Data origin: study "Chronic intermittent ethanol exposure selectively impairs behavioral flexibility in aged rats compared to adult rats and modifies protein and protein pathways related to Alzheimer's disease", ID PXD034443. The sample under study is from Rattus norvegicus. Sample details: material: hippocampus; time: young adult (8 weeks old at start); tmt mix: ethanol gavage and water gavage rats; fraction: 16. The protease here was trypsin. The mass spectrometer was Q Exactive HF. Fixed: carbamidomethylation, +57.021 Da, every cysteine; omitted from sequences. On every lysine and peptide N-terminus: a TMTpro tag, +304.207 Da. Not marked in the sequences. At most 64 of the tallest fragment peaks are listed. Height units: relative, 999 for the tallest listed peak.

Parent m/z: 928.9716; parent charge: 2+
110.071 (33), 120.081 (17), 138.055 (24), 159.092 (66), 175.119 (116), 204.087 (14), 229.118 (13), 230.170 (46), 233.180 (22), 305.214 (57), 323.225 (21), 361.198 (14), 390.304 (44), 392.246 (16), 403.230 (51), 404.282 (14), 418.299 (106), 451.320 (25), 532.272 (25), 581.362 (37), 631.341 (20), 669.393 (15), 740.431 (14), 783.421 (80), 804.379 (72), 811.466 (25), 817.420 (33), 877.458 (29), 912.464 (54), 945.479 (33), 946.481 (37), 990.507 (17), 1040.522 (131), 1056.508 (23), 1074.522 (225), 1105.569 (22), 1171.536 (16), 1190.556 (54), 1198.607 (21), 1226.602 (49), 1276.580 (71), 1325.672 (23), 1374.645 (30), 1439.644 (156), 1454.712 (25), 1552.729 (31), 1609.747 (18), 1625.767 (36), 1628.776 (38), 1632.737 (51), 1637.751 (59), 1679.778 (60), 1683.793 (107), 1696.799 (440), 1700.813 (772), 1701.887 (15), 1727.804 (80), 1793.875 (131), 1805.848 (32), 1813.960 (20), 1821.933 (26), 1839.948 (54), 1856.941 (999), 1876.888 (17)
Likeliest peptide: LYSDEQWVEVER
P(correct): 0.99
PTMs: only the fixed ones | Precursor error: +0.5 ppm | Share of listed intensity explained: 50% | Bonds covered: 9 of 11 | Protein match: Copine-6 (Cpne6, A6KH05) | Protein positions: 48-59 | Species: Rattus norvegicus | Observed mass: 1855.929 Da | Residues whose order the peaks leave open: S3-D4, V10-E11
Annotated peaks:
y1	175.12
y3	403.23
y4	532.27
y5	631.34
y6	817.42
y7	945.48
y8	1074.52
y10	1276.58
y11	1439.64
b1	418.30
b2	581.36
b4	783.42
b5	912.46
b6	1040.52
b7	1226.60
b8	1325.67
b9	1454.71
y8-H2O	1056.51
y9-H2O	1171.54
a1	390.30
a7	1198.61
prec	1856.94
imm W	159.09
tag ion	305.21
y7 M+1	946.48